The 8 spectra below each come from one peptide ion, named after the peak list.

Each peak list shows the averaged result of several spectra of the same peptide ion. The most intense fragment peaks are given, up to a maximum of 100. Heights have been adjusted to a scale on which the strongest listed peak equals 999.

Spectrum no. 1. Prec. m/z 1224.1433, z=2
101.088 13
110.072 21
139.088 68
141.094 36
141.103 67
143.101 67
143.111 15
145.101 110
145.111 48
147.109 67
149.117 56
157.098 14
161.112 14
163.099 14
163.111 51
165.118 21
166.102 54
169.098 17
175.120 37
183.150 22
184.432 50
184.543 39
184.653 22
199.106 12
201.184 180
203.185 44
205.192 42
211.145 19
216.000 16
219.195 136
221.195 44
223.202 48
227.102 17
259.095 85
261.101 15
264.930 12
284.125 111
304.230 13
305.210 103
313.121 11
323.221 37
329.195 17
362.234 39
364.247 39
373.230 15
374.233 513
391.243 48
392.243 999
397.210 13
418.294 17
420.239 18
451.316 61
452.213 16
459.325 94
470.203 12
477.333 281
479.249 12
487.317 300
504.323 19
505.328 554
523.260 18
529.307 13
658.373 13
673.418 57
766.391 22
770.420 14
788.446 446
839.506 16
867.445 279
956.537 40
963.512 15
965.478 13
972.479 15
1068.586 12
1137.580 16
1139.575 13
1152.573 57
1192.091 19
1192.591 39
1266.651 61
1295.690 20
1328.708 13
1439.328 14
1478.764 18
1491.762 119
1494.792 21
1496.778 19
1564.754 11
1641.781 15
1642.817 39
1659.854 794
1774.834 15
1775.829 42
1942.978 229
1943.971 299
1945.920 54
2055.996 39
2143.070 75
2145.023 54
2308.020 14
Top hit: (itraq8)-SIPADPAPELGLDTSRPIMY (0.99)
From protein: Glycerol-3-phosphate acyltransferase (plsB, P0A7A7)
Peak annotations: 141.103 [PA-28 internal], 169.098 [PA internal], 183.150 [IP-28 internal], 199.106 [PE-28 internal], 211.145 [IP internal], 227.102 [PE internal], 284.125 [PAD internal], 305.210 [whole tag], 313.121 [y2], 364.247 [a1], 392.243 [b1], 397.210 [IPAD internal], 452.213 [PADPA internal], 477.333 [a2], 487.317 [b2-18], 505.328 [b2], 523.260 [y4], 673.418 [b4], 766.391 [y6], 770.420 [b5-18], 788.446 [b5], 867.445 [y7], 956.537 [b7], 1152.573 [y10], 1295.690 [b10], 1491.762 [y13], 1642.817 [y15-17], 1659.854 [y15], 1774.834 [y16], 1942.978 [y18], 1943.971 [y18 isotope], 2055.996 [y19]

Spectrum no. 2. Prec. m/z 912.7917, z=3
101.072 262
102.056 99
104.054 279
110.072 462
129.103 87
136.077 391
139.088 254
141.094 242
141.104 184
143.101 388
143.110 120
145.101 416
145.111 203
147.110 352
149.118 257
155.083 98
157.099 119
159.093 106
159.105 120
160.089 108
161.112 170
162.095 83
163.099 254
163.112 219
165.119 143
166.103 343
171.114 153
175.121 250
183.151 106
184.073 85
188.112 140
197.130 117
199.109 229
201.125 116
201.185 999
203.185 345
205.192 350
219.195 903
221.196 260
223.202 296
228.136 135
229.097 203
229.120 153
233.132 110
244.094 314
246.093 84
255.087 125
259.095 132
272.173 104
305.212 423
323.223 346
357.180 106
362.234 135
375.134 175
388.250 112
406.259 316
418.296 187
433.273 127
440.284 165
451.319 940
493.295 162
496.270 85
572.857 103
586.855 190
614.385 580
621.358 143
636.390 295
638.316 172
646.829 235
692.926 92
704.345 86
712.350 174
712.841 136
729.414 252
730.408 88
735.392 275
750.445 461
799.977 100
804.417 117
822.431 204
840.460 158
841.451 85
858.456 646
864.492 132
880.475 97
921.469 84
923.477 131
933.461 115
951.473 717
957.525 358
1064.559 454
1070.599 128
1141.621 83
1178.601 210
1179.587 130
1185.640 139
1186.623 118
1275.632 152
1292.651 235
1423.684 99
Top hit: (itraq8)-TSQNSELNNMQDLVEDYK(itraq8) (0.99)
Peak annotations: 101.072 [Q immonium], 102.056 [E immonium], 104.054 [M immonium], 136.077 [Y immonium], 305.212 [whole tag], 357.180 [ELN internal], 375.134 [MQD internal], 406.259 [b1], 451.319 [y1], 493.295 [b2], 614.385 [y2], 621.358 [b3], 729.414 [y3], 730.408 [y3 isotope], 735.392 [b4], 804.417 [b5-18], 822.431 [b5], 858.456 [y4], 923.477 [a6], 933.461 [b6-18], 951.473 [b6], 957.525 [y5], 1064.559 [b7], 1070.599 [y6], 1178.601 [b8], 1179.587 [b8 isotope], 1185.640 [y7], 1186.623 [y7 isotope], 1275.632 [b9-17], 1292.651 [b9], 1423.684 [b10]

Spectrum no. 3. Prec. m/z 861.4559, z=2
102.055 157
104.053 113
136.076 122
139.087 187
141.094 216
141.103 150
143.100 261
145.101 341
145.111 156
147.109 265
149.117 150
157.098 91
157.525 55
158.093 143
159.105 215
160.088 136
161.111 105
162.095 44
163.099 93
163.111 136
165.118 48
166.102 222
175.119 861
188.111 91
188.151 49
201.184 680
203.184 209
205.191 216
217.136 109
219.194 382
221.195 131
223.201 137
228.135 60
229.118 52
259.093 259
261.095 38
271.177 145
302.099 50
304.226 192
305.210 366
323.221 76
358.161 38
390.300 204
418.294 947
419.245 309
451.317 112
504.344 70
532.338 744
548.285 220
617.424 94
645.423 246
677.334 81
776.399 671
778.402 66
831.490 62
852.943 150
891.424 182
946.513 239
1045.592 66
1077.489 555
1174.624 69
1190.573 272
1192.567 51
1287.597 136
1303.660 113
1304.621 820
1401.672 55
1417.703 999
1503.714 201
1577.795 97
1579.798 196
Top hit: (itraq8)-LNIGEDVEEMLR (0.99)
From protein: Bacterioferritin (bfr, P0ABD3)
Peak annotations: 102.055 [E immonium], 104.053 [M immonium], 158.093 [y1-17], 175.119 [y1], 228.135 [NI internal], 229.118 [VE internal], 259.093 [EE internal], 261.095 [EM internal], 271.177 [y2-17], 302.099 [GED internal], 305.210 [whole tag], 358.161 [VEE internal], 390.300 [a1], 418.294 [b1], 419.245 [y3], 504.344 [a2], 532.338 [b2], 548.285 [y4], 617.424 [a3], 645.423 [b3], 677.334 [y5], 776.399 [y6], 831.490 [b5], 852.943 [prec-17^2+], 891.424 [y7], 946.513 [b6], 1045.592 [b7], 1077.489 [y9], 1174.624 [b8], 1190.573 [y10], 1287.597 [y11-17], 1303.660 [b9], 1304.621 [y11]

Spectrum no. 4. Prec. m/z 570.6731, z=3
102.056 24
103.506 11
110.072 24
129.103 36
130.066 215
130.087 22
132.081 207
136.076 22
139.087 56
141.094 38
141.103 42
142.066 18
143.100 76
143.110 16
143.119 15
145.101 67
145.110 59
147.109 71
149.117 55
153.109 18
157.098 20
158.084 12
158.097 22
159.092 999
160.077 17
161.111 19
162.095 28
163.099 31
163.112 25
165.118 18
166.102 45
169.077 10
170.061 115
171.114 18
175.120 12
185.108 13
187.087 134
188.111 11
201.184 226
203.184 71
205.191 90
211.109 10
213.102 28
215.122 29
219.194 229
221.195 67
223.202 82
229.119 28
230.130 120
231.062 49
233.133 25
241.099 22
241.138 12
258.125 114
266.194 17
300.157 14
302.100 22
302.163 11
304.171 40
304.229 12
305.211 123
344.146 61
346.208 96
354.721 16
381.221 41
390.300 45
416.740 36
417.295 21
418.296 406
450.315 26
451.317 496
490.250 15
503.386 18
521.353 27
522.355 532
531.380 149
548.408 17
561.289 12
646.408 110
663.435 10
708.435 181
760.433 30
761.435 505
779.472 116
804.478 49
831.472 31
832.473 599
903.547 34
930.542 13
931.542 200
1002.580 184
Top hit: (itraq8)-LIDDAVAWAK(itraq8) (0.99)
From protein: Transaldolase B (talB, P0A870)
Peak annotations: 143.119 [AV-28 internal], 159.092 [W immonium], 171.114 [AV internal], 229.119 [ID internal], 230.130 [AW-28 internal], 231.062 [DD internal], 258.125 [AW internal], 302.100 [DDA internal], 305.211 [whole tag], 344.146 [IDD internal], 346.208 [y3-17^2+], 354.721 [y3^2+], 390.300 [a1], 418.296 [b1], 451.317 [y1], 503.386 [a2], 522.355 [y2], 531.380 [b2], 646.408 [b3], 708.435 [y3], 761.435 [b4], 779.472 [y4], 804.478 [a5], 832.473 [b5], 903.547 [a6], 931.542 [b6], 1002.580 [b7]

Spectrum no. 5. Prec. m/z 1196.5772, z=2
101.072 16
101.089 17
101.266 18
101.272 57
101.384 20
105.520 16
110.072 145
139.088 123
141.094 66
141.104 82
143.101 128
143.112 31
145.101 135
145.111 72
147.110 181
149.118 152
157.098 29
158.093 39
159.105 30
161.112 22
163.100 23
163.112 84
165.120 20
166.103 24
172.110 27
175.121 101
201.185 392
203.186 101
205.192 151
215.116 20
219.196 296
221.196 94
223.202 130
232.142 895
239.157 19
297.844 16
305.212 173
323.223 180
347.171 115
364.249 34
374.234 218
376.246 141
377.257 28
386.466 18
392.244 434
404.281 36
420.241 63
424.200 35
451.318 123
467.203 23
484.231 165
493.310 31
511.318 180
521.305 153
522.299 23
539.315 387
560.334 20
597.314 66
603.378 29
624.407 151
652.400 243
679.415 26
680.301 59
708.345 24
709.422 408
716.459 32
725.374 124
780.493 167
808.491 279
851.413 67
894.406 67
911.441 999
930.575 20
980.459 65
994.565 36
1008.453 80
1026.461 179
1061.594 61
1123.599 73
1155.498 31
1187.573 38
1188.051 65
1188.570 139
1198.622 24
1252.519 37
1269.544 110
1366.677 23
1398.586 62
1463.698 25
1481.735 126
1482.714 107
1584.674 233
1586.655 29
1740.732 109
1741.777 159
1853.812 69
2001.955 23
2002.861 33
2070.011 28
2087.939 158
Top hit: (itraq8)-SFLGVWENEN(deam)GEQIHDGR (0.99)
From protein: Anaerobic ribonucleoside-triphosphate reductase (nrdD, P28903)
Peak annotations: 101.072 [Q immonium], 110.072 [H immonium], 157.098 [GV internal], 158.093 [y1-17], 175.121 [y1], 215.116 [y2-17], 232.142 [y2], 305.212 [whole tag], 347.171 [y3], 364.249 [a1], 392.244 [b1], 467.203 [y4-17], 484.231 [y4], 511.318 [a2], 521.305 [b2-18], 522.299 [b2-18 isotope], 539.315 [b2], 597.314 [y5], 624.407 [a3], 652.400 [b3], 708.345 [y6-17], 709.422 [b4], 725.374 [y6], 780.493 [a5], 808.491 [b5], 894.406 [y8-17], 911.441 [y8], 994.565 [b6], 1008.453 [y9-18], 1026.461 [y9], 1123.599 [b7], 1155.498 [y10], 1187.573 [prec-18^2+], 1188.051 [prec-17^2+], 1188.570 [prec-17^2+ isotope], 1252.519 [y11-17], 1269.544 [y11], 1366.677 [b9], 1398.586 [y12], 1463.698 [b10-18], 1481.735 [b10], 1482.714 [b10 isotope], 1584.674 [y13], 1740.732 [y15], 1853.812 [y16]

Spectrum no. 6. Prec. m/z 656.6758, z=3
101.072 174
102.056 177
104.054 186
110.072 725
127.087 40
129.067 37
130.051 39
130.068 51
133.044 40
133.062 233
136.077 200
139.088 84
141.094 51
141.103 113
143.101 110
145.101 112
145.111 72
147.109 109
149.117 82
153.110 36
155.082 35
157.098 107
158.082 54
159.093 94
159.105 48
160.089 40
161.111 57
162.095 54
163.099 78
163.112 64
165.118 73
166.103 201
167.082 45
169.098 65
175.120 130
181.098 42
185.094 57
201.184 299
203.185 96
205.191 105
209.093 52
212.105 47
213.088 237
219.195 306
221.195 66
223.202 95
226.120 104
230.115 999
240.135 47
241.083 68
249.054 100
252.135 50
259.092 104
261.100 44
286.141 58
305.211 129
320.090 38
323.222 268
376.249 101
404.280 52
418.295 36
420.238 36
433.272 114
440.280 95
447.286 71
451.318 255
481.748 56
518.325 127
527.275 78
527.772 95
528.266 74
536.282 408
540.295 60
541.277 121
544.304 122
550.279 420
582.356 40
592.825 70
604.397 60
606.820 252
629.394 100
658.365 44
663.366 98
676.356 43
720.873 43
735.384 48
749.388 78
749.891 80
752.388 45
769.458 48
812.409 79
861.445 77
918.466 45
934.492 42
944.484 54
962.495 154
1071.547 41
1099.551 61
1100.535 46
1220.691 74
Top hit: (itraq8)-Q(pyro)PFSNTHLIN(deam)GIQPN (0.99)
From protein: NADH-quinone oxidoreductase subunit F (nuoF, P31979)
Peak annotations: 101.072 [Q immonium], 110.072 [H immonium], 133.062 [y1], 212.105 [y2-18], 213.088 [y2-17], 230.115 [y2], 286.141 [IN(deam)G internal], 305.211 [whole tag], 541.277 [b7-18^2+], 550.279 [b7^2+], 606.820 [b8^2+], 663.366 [b9^2+], 720.873 [b10^2+], 749.388 [b11^2+], 749.891 [b11^2+ isotope], 861.445 [b5], 934.492 [a6], 944.484 [b6-18], 962.495 [b6], 1071.547 [a7], 1099.551 [b7]

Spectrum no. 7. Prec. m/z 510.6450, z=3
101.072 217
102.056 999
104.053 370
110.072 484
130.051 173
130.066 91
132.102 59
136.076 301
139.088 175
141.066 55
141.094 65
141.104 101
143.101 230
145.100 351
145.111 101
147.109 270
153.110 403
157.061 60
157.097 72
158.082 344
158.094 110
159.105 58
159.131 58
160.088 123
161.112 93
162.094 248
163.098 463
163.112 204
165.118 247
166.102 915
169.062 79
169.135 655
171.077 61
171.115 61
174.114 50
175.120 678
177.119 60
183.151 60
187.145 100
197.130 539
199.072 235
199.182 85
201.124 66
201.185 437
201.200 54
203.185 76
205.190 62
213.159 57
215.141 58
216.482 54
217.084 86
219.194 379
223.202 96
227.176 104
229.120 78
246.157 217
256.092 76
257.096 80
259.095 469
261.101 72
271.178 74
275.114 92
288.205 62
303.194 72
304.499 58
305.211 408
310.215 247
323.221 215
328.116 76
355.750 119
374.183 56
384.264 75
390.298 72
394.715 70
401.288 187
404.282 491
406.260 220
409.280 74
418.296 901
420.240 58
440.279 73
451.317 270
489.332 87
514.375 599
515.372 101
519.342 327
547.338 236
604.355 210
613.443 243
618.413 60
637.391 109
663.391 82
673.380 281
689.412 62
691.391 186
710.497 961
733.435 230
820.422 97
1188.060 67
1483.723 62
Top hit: (itraq8)-LEGSEPVILLR (0.99)
From protein: DNA polymerase III subunit delta (holA, P28630)
Peak annotations: 102.056 [E immonium], 158.094 [y1-17], 175.120 [y1], 271.178 [y2-17], 288.205 [y2], 305.211 [whole tag], 310.215 [PVI internal], 355.750 [y6^2+], 384.264 [y3-17], 390.298 [a1], 401.288 [y3], 418.296 [b1], 514.375 [y4], 515.372 [y4 isotope], 519.342 [a2], 547.338 [b2], 604.355 [b3], 613.443 [y5], 663.391 [a4], 673.380 [b4-18], 691.391 [b4], 710.497 [y6], 820.422 [b5]

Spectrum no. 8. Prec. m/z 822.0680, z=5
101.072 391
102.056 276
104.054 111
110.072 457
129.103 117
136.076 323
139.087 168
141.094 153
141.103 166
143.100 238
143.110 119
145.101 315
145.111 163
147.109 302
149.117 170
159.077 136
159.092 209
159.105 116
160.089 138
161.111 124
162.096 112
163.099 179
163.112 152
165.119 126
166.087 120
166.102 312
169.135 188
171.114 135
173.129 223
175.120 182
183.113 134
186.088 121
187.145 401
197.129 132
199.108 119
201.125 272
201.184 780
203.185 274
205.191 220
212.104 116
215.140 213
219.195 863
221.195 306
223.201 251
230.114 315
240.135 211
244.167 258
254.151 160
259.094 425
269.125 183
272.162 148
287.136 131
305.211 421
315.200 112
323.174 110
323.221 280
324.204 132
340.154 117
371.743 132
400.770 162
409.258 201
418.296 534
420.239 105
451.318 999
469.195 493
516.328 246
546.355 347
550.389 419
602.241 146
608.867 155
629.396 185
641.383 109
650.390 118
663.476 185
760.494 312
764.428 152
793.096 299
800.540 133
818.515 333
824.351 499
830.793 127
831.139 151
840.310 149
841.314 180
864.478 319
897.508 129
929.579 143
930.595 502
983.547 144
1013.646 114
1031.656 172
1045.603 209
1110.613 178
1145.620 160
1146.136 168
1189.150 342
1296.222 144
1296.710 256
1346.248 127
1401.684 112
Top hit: (itraq8)-LQTLGLTQGTVVTISAEGEDEQK(itraq8)AVEHLVK(itraq8) (0.99)
From protein: Phosphocarrier protein HPr (ptsH, P0AA04)
Peak annotations: 101.072 [Q immonium], 102.056 [E immonium], 110.072 [H immonium], 254.151 [TLG-18 internal], 269.125 [TQG-18 internal], 272.162 [TLG internal], 287.136 [TQG internal], 305.211 [whole tag], 400.770 [y4^2+], 418.296 [b1], 451.318 [y1], 546.355 [b2], 550.389 [y2], 629.396 [b3-18], 663.476 [y3], 760.494 [b4], 793.096 [y16^3+], 800.540 [y4], 830.793 [y17^3+], 831.139 [y17^3+ isotope], 864.478 [y18^3+], 897.508 [y19^3+], 929.579 [y5], 930.595 [b6], 1013.646 [b7-18], 1031.656 [b7], 1045.603 [y13^2+], 1145.620 [y15^2+], 1146.136 [y15^2+ isotope], 1189.150 [y16^2+], 1296.222 [y18^2+], 1296.710 [y18^2+ isotope]

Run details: The sample comes from Escherichia coli. Ion dissociation was performed by HCD.